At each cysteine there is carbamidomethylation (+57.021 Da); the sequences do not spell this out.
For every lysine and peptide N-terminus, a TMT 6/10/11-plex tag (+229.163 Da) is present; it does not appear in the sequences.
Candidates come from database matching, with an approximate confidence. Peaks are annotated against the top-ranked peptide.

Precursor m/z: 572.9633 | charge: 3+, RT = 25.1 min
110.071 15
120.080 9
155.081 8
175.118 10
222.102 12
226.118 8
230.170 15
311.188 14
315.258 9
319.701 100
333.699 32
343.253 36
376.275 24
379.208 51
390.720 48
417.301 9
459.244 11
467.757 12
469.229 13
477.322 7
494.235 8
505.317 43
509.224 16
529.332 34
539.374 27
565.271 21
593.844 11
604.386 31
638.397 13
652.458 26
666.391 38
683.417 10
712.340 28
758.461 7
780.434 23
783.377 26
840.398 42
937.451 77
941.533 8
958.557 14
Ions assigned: y1+ +R 175.118 | y3+ +GF 379.208 | y4+ +N[+0.9840] 494.235 | y5+ +A 565.271 | y6+ +F 712.340 | y7+ +A 783.377 | y8+ +G 840.398 | y9+ +P 937.451 | y9++ 469.229 | b1+ +L 343.253 | b2+ +W 529.332 | b3+ +H 666.391 | b3++ 333.699 | b4+ +N 780.434 | b4++ 390.720 | b6++ +PG 467.757 | b6-NH3++ 459.244 | a1+ 315.258 | a3+ 638.397 | internal PG 155.081 | internal PGA 226.118 | immonium H 110.071 | immonium F 120.080 | intact tag 230.170
Top hit: LWHNPGAFAN[+0.9840]GFR
Confidence: 0.99
Molecular formula: C78[13C]4H114N21[15N]O19; Error: -3.2 ppm; Matched intensity: 62%; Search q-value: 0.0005; Organism: Chaetomium thermophilum

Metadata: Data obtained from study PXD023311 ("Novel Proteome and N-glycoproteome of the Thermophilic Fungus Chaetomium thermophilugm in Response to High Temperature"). Organism(s): Thermochaetoides thermophila. Experimental condition: strain: CGMCC 3.17990; material: mycelium; medium: CCM medium; time: 3 days growth; temperature: 30, 50 and 55 °C mixed in one TMT set; fraction: 4. Proteins were subjected to digestion with trypsin. Fragmentation was carried out by HCD, with Q Exactive Plus as the instrument.